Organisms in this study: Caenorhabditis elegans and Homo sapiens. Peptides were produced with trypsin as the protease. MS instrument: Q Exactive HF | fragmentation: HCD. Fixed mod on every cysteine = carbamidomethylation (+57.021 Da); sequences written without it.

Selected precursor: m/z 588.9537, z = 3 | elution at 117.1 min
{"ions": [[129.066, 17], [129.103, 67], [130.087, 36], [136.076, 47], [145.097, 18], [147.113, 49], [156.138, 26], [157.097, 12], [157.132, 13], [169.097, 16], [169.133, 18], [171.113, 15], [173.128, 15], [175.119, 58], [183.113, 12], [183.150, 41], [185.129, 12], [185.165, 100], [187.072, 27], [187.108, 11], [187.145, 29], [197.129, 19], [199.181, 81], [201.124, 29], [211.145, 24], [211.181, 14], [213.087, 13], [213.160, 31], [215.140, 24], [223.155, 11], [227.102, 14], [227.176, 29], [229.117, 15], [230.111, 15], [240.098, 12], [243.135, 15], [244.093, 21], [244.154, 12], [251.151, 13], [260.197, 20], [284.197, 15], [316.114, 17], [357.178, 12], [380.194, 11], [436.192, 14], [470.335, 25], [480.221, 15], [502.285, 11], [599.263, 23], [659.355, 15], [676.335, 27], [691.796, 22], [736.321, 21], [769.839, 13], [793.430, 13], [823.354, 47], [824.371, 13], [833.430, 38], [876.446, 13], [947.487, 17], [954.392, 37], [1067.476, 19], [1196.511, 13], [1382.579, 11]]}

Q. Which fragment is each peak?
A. y1 at 175.119 | y4 at 599.263 | y5 at 736.321 | y6 at 823.354 | y7 at 954.392 | y8 at 1067.476 | y9 at 1196.511 | y11 at 1382.579 | y11(2+) at 691.796 | y13(2+) at 769.839 | b2 at 227.176 | b3 at 284.197 | a2 at 199.181 | int GEE at 316.114 | immonium Y at 136.076

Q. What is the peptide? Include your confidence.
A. ILGVGEELMSHYTCR
Assignment confidence: almost certain, 99%

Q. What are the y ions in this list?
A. y1, y4, y5, y6, y7, y8, y9, y11 and y13.